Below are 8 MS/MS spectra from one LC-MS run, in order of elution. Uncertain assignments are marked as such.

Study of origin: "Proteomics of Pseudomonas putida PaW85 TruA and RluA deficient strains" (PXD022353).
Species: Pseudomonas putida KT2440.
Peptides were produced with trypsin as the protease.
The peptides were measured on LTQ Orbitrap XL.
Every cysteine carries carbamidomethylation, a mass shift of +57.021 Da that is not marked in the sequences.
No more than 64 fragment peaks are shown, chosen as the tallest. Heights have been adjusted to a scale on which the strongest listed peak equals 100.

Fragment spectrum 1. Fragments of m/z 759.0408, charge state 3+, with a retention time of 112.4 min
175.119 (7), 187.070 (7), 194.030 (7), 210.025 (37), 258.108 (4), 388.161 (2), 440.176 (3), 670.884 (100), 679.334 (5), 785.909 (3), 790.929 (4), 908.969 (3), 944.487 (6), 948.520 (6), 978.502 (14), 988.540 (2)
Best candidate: EAGEAM(+15.99)VDDPRVPLVSATGSTR at M+1
How sure: fairly high
Also possible: -
Matched intensity: 67%
Stretches of unproven order: E1-G3, M6-V7, P10-V12, P13-V15, S16-T21
What each peak is:
175.119 7 y1
187.070 7 internal GE
194.030 7 none
210.025 37 none
258.108 4 b3
388.161 2 none
440.176 3 b5-H2O
670.884 100 y13^2
679.334 5 y7
785.909 3 y15^2
790.929 4 none
908.969 3 y17^2
944.487 6 y18^2
948.520 6 none
978.502 14 none
988.540 2 y10

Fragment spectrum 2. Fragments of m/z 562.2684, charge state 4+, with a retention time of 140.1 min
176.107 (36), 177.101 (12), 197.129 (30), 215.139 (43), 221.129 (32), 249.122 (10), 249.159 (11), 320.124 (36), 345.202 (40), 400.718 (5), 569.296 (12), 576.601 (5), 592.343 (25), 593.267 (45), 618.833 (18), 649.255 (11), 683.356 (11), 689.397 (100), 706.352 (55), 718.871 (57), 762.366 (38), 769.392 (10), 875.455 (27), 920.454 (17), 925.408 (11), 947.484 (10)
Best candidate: ELYIDRDDFMEEPPKGYK at M+1
How sure: very low
Also possible: EIYIDRDDFMEEPPKGYK at M+1 (very low)
I/L variants: identical fragment masses.
What each peak is for the first candidate:
176.107 36 none
177.101 12 none
197.129 30 none
215.139 43 a2
221.129 32 none
249.122 10 none
249.159 11 none
320.124 36 none
345.202 40 y6^2
400.718 5 y7-H2O^2
569.296 12 none
576.601 5 none
592.343 25 y5
593.267 45 none
618.833 18 none
649.255 11 none
683.356 11 none
689.397 100 y6
706.352 55 none
718.871 57 none
762.366 38 none
769.392 10 none
875.455 27 none
920.454 17 none
925.408 11 none
947.484 10 y8

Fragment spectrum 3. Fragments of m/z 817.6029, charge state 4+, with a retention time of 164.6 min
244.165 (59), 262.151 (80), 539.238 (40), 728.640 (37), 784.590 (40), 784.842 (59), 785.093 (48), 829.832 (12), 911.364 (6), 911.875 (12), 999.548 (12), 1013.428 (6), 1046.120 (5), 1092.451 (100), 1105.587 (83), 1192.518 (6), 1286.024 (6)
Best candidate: MPPDQQWTVPAGHYFMMGDNRDNSNDSR at M+1
How sure: fairly high
Also possible: -
Matched intensity: 71%
Stretches of unproven order: P3-W7, T8-V9, P10-H13, F15-D19, N20-D26, S27-R28
What each peak is:
244.165 59 none
262.151 80 y2
539.238 40 y9^2
728.640 37 y19^3
784.590 40 y27^4
784.842 59 y27^4+i
785.093 48 y27^4+2i
829.832 12 y14^2
911.364 6 y15^2
911.875 12 none
999.548 12 none
1013.428 6 y26^3
1046.120 5 none
1092.451 100 y19^2
1105.587 83 none
1192.518 6 y21^2
1286.024 6 none

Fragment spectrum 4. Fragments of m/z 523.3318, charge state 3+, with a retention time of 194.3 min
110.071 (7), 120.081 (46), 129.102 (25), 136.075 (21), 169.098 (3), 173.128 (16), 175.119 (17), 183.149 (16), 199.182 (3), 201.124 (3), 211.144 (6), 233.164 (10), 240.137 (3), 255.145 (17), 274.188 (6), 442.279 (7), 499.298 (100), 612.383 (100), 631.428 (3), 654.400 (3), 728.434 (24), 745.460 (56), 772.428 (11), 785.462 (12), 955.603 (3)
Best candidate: KLLYLNPLLGGLPR at M+1
How sure: fairly high
Also possible: -
Matched intensity: 71%
Stretches of unproven order: K1-N6, P7-L8, G11-P13
What each peak is:
110.071 7 none
120.081 46 none
129.102 25 none
136.075 21 Y immonium
169.098 3 none
173.128 16 none
175.119 17 y1
183.149 16 internal PL-CO
199.182 3 none
201.124 3 none
211.144 6 internal PL
233.164 10 none
240.137 3 none
255.145 17 y2-NH3
274.188 6 none
442.279 7 y4
499.298 100 y5
612.383 100 y6
631.428 3 none
654.400 3 none
728.434 24 b6-NH3
745.460 56 b6
772.428 11 none
785.462 12 none
955.603 3 b8

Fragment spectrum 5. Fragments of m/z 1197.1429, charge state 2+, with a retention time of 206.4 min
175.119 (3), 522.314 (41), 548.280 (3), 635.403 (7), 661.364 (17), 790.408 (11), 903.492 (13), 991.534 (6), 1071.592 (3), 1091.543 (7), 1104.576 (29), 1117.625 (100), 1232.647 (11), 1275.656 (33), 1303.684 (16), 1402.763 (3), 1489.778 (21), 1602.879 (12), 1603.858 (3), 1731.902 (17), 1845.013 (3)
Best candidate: IAPEHLELSVADPQAWLPHIR at M+1
How sure: high
Also possible: -
Matched intensity: 97%
Stretches of unproven order: I1-A2, P3-E4, P13-W16, P18-I20
What each peak is:
175.119 3 y1
522.314 41 y4
548.280 3 b5
635.403 7 y5
661.364 17 b6
790.408 11 b7
903.492 13 b8
991.534 6 y17^2
1071.592 3 b10-H2O
1091.543 7 none
1104.576 29 y19^2
1117.625 100 y9
1232.647 11 y10
1275.656 33 b12
1303.684 16 y11
1402.763 3 y12
1489.778 21 y13
1602.879 12 y14
1603.858 3 none
1731.902 17 y15
1845.013 3 y16

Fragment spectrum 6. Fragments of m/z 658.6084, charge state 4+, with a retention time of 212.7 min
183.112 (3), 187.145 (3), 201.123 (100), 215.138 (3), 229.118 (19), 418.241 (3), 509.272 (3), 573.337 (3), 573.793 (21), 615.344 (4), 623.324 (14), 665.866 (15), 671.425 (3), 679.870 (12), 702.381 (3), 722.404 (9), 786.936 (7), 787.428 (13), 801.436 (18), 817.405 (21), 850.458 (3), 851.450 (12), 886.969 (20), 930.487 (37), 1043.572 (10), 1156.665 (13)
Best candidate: DLEQLRPQAWHVLILDEAQNIK at M+2
How sure: medium
Also possible: DLEHLRSVHWSLLILDEAQNIK at M+2 (very low)
Another sequence also explains some of the peaks.
What each peak is for the first candidate:
183.112 3 none
187.145 3 none
201.123 100 a2
215.138 3 none
229.118 19 b2
418.241 3 none
509.272 3 none
573.337 3 y5
573.793 21 none
615.344 4 none
623.324 14 none
665.866 15 none
671.425 3 none
679.870 12 none
702.381 3 y6
722.404 9 none
786.936 7 none
787.428 13 none
801.436 18 none
817.405 21 y7
850.458 3 b14^2
851.450 12 none
886.969 20 none
930.487 37 y8
1043.572 10 y9
1156.665 13 y10

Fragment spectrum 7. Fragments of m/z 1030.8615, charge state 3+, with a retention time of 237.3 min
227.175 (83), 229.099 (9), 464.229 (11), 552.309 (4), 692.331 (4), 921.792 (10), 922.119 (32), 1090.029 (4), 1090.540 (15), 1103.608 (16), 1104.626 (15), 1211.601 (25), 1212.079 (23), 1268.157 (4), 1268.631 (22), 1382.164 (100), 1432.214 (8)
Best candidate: ILVPMINEAIFVRQ(+0.98)EGLASAEDIDTGMR at M+1
How sure: very low
Also possible: ILVPMIN(+0.98)EAIFVRQEGLASAEDIDTGMR at M+1 (very low); ILVPMINEAIFVRQEGLASAEDIDTGMR at M+2 (very low)
A deamidated peptide is hard to tell from a heavier isotope of the unmodified one.
What each peak is for the first candidate:
227.175 83 b2
229.099 9 internal PM
464.229 11 y4
552.309 4 none
692.331 4 y6
921.792 10 none
922.119 32 y25^3
1090.029 4 none
1090.540 15 y20^2
1103.608 16 none
1104.626 15 none
1211.601 25 none
1212.079 23 y22^2
1268.157 4 none
1268.631 22 y23^2
1382.164 100 none
1432.214 8 y26^2

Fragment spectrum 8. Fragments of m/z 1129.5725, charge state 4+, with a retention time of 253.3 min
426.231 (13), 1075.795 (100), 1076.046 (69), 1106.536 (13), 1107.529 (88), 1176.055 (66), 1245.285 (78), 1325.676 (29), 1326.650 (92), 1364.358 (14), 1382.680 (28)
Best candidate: TNPLILEPQKTADACVIWLHGLGADRYDFLPVAEFMQER at M+1
How sure: low
Also possible: -
What each peak is:
426.231 13 b4
1075.795 100 none
1076.046 69 none
1106.536 13 y9
1107.529 88 y19^2
1176.055 66 y20^2
1245.285 78 y32^3
1325.676 29 none
1326.650 92 none
1364.358 14 none
1382.680 28 none